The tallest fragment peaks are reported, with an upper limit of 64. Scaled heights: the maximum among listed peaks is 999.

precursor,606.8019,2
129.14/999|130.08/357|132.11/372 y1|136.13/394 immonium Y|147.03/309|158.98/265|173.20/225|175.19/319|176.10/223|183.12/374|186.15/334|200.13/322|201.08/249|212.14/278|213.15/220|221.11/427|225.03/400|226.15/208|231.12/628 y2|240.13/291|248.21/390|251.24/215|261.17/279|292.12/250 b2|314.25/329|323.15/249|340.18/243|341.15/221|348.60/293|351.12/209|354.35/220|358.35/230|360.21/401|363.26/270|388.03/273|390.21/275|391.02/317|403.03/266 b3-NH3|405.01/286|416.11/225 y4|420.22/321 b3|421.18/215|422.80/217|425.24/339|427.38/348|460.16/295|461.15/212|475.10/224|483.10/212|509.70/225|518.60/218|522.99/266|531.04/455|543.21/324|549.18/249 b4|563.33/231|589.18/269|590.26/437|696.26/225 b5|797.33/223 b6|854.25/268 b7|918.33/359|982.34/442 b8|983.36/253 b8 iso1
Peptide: KYQEM[Oxidation]TGQVL, 0.99
Formula: C52H85N13O18S; Monoisotopic mass: 1211.5856 Da; Protein match: Thyroid hormone-inducible hepatic protein (Thrsp, Q62264); Observed mass: 1211.589 Da; Residues whose order the peaks leave open: K1-Y2

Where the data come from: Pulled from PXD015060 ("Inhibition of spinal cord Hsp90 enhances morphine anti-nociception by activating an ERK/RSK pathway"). Source species: Mus musculus. Sample conditions: material: spinal cord lysate; extract: SDS-PAGE gel slice, in-gel trypsin digest. Spectra were acquired on Orbitrap Fusion Lumos. Fragment tolerance: 0.5 m/z.